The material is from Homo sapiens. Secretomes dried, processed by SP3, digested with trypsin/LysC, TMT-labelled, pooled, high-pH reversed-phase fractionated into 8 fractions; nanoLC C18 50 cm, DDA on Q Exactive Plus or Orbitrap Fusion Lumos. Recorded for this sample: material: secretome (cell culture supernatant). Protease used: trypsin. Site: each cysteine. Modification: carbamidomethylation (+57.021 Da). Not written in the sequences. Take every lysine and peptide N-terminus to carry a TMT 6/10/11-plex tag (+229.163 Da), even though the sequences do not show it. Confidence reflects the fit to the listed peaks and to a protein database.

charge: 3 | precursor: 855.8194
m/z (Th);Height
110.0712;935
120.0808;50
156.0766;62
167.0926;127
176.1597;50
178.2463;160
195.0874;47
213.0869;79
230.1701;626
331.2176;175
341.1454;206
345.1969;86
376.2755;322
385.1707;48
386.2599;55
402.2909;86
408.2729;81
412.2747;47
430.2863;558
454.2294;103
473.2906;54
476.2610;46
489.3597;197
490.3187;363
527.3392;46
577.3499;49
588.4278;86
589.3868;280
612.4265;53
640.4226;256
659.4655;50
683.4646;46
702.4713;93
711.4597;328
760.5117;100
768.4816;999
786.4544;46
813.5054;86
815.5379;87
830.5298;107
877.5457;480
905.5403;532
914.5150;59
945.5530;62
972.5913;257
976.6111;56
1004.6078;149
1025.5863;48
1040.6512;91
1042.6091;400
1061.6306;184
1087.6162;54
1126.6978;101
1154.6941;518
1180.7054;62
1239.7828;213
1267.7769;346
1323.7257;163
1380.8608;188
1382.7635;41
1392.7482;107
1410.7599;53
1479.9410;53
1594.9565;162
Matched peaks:
- imm. H, 110.07
- imm. F, 120.08
- internal-GH-CO, 167.09
- internal-GH, 195.09
- internal-PD, 213.09
- whole tag, 230.17
- b1, 331.22
- internal-PDQ, 341.15
- y1, 376.28
- a2, 402.29
- b2-H2O, 412.27
- b2, 430.29
- internal-LPDQ, 454.23
- internal-PLAGH, 476.26
- y2, 490.32
- b3, 527.34
- y3, 589.39
- a4, 612.43
- b4, 640.42
- a5, 683.46
- y4, 702.47
- b5, 711.46
- b6, 768.48
- y5-NH3, 813.51
- y5, 830.53
- a7, 877.55
- b7, 905.54
- y6, 945.55
- a8, 976.61
- b8, 1004.61
- y7-NH3, 1025.59
- y7, 1042.61
- b9, 1061.63
- b11, 1323.73
- a12, 1382.76
- b12-H2O, 1392.75
- b12, 1410.76
Call: TVPLAGHVGFDSLPDQLVNK (high)
Chemical formula: C111[13C]8H191N27[15N]2O33
Precursor mass error: -0.2 ppm
Cleavages seen: 18 of 19
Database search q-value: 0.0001
From protein: Septin-6 (SEPTIN6, Q14141)
Residues: 16-35
Species: Homo sapiens
Neutral mass: 2564.436 Da